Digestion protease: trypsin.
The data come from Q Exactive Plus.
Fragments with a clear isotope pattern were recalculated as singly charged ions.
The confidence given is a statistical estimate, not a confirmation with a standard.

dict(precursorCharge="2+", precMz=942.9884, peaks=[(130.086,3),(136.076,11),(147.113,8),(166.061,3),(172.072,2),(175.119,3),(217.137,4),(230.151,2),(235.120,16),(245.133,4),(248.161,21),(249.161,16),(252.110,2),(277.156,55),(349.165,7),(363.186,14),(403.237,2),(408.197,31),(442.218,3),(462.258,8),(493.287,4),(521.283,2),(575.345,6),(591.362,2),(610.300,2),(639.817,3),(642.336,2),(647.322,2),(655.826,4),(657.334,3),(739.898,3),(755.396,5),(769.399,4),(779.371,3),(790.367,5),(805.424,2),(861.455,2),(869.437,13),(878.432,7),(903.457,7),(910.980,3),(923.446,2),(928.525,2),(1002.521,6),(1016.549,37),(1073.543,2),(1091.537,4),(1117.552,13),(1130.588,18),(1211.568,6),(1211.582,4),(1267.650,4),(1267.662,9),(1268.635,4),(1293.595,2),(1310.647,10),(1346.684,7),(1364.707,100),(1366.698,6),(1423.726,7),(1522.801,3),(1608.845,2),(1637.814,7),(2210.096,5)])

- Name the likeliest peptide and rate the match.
  YLMLPHNPNMVIVDTK [99%]

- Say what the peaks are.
  130.086 is y1-NH3; 136.076 is Y immonium; 147.113 is y1; 217.137 is internal LM-CO; 230.151 is y2-H2O; 235.120 is internal PH; 245.133 is internal LM; 248.161 is y2; 249.161 is a2; 252.110 is internal HN; 277.156 is b2; 349.165 is internal PHN; 363.186 is y3; 408.197 is b3; 442.218 is internal PNMV; 462.258 is y4; 493.287 is a4; 521.283 is b4; 575.345 is y5; 647.322 is b11-NH3²⁺; 655.826 is b11²⁺; 755.396 is b6; 861.455 is y15²⁺; 869.437 is b7; 1016.549 is y9; 1130.588 is y10; 1211.568 is b10; 1267.650 is y11; 1268.635 is y11 13C; 1310.647 is b11; 1346.684 is y12-H2O; 1364.707 is y12; 1423.726 is b12; 1522.801 is b13; 1608.845 is y14; 1637.814 is b14